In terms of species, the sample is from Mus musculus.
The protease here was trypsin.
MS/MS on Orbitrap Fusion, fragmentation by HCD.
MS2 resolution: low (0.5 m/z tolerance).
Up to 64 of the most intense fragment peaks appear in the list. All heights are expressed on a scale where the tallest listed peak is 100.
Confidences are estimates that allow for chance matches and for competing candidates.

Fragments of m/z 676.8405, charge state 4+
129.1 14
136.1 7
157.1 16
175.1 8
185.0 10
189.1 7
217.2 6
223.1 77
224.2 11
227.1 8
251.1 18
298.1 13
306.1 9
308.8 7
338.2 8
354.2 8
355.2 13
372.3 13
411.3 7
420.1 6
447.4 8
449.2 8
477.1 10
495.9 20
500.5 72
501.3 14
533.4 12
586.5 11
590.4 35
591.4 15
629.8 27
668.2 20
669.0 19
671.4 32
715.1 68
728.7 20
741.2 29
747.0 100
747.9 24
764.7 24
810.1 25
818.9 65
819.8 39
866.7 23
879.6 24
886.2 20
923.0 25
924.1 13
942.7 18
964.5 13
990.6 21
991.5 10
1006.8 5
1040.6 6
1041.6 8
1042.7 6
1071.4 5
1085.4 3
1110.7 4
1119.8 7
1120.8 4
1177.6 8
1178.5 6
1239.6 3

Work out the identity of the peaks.
175.1 (y1 +R), 500.5 (y8++), 586.5 (y10++ +GD), 715.1 (y13++ +GLS), 477.1 (y13+++), 764.7 (y14++ +V), 886.2 (y16++ +NE), 942.7 (y17++ +I), 1006.8 (y18++ +K), 671.4 (y18+++), 1071.4 (y19++ +E), 1119.8 (y20++ +P), 747.0 (y20+++), 818.9 (y22+++ +SE), 251.1 (b2 +SY), 338.2 (b3 +S), 411.3 (b7++), 1177.6 (b10 +INE), 157.1 (y1-H2O), 1110.7 (y20-H2O++), 449.2 (b4-H2O), 223.1 (a2), 629.8 (y11++ or b11-H2O++), 136.1 (imm. Y), 1178.5 (b10 iso1)

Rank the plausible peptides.
#1 SYSEPEKINEVGLSGDHRPHPTVR - 99%